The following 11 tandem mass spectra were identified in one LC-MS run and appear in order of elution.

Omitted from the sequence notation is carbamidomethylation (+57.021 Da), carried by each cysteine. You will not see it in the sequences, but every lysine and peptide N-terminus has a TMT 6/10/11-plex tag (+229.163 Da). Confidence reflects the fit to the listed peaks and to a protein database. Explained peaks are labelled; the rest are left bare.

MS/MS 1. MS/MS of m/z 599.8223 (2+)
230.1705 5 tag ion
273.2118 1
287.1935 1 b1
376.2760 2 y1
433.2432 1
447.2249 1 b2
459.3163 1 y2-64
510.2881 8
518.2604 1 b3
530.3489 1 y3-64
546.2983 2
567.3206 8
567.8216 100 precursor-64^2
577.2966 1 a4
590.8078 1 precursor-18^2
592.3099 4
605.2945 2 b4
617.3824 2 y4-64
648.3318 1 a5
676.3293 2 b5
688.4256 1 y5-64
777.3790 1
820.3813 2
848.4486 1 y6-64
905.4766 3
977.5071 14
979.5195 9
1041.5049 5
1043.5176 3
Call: GCASAM(+15.99)K
ID confidence: 0.90
Precursor mass error: +4.1 ppm
Cleavages seen: 6 of 6
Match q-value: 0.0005
Source protein: Adenosylhomocysteinase (CHLRE_03g204250v5, A8IXE0)

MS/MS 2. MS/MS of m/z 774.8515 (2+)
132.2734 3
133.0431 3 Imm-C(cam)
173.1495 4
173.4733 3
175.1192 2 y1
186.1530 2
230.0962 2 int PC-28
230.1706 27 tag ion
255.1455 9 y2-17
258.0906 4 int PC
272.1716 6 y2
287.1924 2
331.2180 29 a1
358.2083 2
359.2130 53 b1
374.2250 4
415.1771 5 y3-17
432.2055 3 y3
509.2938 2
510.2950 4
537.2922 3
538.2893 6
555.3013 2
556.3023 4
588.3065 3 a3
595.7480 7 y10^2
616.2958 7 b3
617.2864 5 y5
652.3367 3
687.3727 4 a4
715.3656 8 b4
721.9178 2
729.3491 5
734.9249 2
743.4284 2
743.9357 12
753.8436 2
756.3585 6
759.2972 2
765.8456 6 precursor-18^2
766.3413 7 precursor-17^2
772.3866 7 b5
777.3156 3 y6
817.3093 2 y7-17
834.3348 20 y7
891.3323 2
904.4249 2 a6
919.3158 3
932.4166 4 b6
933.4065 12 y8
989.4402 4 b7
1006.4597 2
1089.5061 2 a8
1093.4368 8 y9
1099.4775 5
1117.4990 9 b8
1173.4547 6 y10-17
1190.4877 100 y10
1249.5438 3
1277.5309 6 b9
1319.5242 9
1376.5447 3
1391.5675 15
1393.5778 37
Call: EPCVGCGQCPR
ID confidence: 0.99
Precursor mass error: +2.5 ppm
Cleavages seen: 10 of 10
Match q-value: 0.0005
Source protein: 4Fe-4S ferredoxin-type domain-containing protein (CHLRE_03g204450v5, A0A2K3DZ46)

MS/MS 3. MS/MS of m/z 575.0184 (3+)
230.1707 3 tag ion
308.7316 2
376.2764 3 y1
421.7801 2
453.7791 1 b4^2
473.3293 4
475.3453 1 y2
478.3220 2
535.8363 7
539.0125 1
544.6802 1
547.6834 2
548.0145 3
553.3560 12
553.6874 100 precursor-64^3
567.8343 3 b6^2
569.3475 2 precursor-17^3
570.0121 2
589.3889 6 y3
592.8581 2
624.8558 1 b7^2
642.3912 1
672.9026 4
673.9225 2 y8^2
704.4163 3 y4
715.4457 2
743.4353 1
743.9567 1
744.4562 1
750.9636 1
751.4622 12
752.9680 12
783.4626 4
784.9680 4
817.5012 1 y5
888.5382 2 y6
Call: M(+15.99)KTAIDNVK
ID confidence: 0.90
Precursor mass error: +0.9 ppm
Cleavages seen: 7 of 8
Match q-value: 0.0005
Source protein: FAS1 domain-containing protein (CHLRE_09g394200v5, A0A2K3DDA0)

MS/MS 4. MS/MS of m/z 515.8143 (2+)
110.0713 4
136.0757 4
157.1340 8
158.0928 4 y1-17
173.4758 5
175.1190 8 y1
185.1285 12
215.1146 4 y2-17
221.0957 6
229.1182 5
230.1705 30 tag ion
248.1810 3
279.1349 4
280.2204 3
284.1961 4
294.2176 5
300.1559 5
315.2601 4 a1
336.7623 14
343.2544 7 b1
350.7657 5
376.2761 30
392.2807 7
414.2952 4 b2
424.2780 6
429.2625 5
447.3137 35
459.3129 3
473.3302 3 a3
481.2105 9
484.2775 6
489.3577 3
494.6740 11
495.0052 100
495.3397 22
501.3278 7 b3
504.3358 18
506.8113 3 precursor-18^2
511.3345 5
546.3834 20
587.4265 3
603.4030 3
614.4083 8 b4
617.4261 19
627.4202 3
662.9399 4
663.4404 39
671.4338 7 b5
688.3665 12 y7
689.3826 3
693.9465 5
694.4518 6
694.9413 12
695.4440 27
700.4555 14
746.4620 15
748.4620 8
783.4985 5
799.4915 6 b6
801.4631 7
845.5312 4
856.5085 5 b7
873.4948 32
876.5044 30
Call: LASLGQGR
ID confidence: 0.90
Precursor mass error: +0.6 ppm
Cleavages seen: 7 of 7
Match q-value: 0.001
Source protein: Glutamate-rich WD repeat-containing protein 1 (CHLRE_17g724850v5, A0A2K3CQJ9)

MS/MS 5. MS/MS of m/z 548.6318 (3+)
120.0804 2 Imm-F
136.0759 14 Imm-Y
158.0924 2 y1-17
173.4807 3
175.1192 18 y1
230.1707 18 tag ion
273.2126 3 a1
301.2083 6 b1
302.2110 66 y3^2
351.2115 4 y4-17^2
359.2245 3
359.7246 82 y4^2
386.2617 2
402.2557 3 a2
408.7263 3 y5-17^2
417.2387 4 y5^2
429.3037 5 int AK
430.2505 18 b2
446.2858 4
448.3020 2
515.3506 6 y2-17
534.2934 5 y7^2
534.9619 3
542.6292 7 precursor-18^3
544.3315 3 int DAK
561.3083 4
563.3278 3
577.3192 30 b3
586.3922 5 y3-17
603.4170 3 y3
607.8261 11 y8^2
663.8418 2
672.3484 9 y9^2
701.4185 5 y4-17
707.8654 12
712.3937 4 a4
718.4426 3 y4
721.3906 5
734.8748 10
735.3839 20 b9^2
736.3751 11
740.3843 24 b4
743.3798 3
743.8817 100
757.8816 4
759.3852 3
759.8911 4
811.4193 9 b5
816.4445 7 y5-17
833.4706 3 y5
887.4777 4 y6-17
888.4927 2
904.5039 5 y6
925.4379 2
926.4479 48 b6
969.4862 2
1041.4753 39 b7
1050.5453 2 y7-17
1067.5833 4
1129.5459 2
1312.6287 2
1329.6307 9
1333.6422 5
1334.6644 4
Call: AEFYADDAKR
ID confidence: 0.99
Precursor mass error: +0.9 ppm
Cleavages seen: 8 of 9
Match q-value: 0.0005

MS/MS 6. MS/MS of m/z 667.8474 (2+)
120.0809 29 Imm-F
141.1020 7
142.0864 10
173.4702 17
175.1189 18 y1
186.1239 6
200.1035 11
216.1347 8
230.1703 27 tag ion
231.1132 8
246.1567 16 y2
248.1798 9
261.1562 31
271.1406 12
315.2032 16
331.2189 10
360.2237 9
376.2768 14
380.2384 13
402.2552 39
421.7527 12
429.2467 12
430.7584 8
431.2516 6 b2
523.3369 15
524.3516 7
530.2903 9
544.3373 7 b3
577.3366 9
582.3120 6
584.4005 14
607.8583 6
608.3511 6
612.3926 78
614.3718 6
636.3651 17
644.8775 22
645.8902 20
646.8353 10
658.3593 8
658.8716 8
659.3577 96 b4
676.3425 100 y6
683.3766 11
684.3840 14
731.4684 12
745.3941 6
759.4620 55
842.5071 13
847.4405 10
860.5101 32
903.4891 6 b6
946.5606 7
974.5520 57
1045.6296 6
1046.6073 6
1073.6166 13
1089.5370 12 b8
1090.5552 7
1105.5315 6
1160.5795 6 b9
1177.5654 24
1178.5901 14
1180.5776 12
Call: SNLDPFGEAR
ID confidence: 0.98
Precursor mass error: -2.0 ppm
Cleavages seen: 6 of 9
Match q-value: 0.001
Source protein: ABC transporter, multidrug resistance associated protein (CHLRE_03g174050v5, A0A2K3DX98)

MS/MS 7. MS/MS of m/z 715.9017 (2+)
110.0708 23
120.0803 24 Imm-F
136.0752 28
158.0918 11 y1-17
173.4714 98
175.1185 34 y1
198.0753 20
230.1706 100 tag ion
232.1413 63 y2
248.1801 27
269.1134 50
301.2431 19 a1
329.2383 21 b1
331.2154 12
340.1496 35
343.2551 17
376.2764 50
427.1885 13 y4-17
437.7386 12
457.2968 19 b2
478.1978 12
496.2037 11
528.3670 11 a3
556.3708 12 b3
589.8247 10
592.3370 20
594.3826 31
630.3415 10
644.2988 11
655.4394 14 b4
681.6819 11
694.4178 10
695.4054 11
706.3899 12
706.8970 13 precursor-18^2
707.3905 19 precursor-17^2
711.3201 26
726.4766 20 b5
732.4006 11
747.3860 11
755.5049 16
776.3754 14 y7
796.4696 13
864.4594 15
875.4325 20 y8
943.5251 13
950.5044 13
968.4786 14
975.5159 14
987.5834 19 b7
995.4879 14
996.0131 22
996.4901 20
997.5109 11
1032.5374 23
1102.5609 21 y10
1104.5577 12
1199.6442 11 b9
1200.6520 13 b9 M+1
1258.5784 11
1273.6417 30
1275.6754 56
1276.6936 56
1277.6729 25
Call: VQVVAFNPDGR
ID confidence: 0.99
Precursor mass error: +0.6 ppm
Cleavages seen: 8 of 10
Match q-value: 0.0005
Source protein: NACHT domain-containing protein (CHLRE_17g723450v5, A0A2K3CQG1)

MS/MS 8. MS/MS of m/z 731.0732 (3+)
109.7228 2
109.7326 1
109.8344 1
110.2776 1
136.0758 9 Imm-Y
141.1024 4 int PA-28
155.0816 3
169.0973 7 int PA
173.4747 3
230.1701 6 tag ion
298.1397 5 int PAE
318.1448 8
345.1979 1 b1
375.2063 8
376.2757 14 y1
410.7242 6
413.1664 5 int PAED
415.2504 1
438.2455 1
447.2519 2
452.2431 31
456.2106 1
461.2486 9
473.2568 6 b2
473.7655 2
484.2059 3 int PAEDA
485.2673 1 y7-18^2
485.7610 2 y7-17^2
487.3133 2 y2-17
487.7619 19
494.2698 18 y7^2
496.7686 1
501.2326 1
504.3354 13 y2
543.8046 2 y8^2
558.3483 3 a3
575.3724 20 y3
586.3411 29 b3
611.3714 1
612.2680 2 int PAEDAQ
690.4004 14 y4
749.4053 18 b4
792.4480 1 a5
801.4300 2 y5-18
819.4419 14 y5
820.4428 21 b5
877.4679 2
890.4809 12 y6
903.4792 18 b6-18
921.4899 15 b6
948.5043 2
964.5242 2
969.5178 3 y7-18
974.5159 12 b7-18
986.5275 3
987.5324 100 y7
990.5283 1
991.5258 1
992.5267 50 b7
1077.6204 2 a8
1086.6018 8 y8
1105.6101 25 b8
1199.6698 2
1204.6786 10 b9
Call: DQIYATAIVPAEDAQK
ID confidence: 0.99
Precursor mass error: +1.8 ppm
Cleavages seen: 15 of 15
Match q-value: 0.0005
Source protein: VWFA domain-containing protein (CHLRE_08g364300v5, A0A2K3DGS4)

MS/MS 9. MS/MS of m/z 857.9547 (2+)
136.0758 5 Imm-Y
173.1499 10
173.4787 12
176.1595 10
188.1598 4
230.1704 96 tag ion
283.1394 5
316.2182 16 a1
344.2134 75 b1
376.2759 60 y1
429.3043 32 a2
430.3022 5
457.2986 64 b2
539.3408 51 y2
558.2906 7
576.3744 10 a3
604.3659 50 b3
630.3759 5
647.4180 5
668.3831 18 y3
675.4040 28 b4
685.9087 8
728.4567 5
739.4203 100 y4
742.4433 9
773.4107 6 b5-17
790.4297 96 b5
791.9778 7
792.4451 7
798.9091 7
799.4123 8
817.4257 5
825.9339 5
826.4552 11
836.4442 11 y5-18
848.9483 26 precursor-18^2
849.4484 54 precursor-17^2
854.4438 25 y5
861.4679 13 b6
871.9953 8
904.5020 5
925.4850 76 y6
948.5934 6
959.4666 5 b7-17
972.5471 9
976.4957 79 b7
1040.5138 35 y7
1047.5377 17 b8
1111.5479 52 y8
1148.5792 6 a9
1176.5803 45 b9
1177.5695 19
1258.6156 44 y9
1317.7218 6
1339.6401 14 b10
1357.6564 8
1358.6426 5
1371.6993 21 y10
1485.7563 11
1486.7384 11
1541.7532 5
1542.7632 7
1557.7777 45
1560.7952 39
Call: NLFADADAEYK
ID confidence: 0.99
Precursor mass error: -1.8 ppm
Cleavages seen: 10 of 10
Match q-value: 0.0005
Source protein: Vesicle-fusing ATPase (CHLRE_10g461250v5, A8I175)

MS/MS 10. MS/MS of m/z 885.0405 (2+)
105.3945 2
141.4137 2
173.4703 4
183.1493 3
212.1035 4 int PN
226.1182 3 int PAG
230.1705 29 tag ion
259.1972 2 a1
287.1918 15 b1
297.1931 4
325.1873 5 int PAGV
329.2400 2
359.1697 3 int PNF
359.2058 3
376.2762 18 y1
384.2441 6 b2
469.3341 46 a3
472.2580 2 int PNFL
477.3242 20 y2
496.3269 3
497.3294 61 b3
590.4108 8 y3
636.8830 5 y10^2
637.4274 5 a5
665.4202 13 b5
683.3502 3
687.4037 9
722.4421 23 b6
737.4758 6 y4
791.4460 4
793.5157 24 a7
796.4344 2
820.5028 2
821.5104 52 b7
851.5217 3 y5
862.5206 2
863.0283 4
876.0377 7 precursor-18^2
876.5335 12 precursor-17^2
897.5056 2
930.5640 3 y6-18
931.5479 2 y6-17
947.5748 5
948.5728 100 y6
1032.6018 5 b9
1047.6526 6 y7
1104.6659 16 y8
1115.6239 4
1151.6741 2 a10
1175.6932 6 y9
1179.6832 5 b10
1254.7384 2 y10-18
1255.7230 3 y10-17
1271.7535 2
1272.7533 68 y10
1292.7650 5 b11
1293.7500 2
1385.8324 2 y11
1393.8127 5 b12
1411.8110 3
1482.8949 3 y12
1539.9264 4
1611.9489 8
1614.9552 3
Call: GPIPAGVPNFLTK
ID confidence: 0.99
Precursor mass error: +0.7 ppm
Cleavages seen: 12 of 12
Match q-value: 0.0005
Source protein: FAS1 domain-containing protein (CHLRE_09g393450v5, A0A2K3DDB9)

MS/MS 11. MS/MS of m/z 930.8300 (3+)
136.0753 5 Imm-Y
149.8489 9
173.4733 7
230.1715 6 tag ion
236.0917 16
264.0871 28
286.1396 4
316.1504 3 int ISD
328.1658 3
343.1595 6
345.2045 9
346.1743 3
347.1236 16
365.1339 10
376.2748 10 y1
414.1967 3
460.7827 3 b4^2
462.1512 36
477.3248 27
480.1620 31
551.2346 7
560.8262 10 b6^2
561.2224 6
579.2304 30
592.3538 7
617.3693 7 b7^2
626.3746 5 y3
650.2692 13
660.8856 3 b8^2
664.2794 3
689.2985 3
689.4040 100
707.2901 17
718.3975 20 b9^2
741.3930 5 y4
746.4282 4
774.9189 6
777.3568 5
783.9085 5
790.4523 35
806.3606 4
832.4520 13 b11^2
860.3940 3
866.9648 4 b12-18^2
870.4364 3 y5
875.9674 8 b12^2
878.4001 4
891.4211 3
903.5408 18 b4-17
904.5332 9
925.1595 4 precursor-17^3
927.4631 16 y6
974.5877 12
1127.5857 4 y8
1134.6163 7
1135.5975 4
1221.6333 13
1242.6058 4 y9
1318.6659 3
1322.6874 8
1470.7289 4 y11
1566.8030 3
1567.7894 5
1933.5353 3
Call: KAFDEAISDLDSLGEDSYK
ID confidence: 0.99
Precursor mass error: +3.7 ppm
Cleavages seen: 13 of 18
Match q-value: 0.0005
Source protein: 14-3-3-like protein (erb14, Q7X7A7)

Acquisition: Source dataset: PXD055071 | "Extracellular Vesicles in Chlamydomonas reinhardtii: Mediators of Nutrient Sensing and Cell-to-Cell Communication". The sample was taken from Chlamydomonas reinhardtii. The digesting enzyme was trypsin. Mass spectrometer Orbitrap Fusion, fragmentation HCD.